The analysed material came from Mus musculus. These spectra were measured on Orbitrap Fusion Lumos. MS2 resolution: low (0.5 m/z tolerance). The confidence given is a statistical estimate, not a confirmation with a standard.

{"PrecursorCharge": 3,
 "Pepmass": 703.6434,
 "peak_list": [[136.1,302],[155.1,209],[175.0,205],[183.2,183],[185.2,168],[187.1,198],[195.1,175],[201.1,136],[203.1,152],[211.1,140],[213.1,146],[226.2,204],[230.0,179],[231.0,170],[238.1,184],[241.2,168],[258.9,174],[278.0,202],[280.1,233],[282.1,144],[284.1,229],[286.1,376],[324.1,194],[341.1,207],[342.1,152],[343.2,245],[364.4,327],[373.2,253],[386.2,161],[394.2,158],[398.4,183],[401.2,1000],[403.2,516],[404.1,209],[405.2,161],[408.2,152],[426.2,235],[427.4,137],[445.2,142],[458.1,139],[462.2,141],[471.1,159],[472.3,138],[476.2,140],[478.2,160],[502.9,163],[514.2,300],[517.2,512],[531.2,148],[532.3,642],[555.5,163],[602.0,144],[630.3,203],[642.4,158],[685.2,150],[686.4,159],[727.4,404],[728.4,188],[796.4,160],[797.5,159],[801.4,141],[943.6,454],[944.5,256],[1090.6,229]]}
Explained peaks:
ion	m/z
y1	175.0
y3	403.2
y4	517.2
y5	630.3
y6	727.4
y6^2+	364.4
b5	531.2
y7-H3PO4	796.4
y9-H3PO4	1090.6
b2-H2O	155.1
imm(Y)	136.1
y6 iso1	728.4
Candidates:
  ATENDIYNFFS(+79.97)PLNPMR: confident, 99%
PTMs: phosphorylation on S11 | Chemical formula: C91H134N23O31PS | Monoisotopic mass: 2107.9074 Da | Share of listed intensity explained: 24% | Backbone bonds with an ion: 6 of 16 | Precursor neutral mass: 2107.908 Da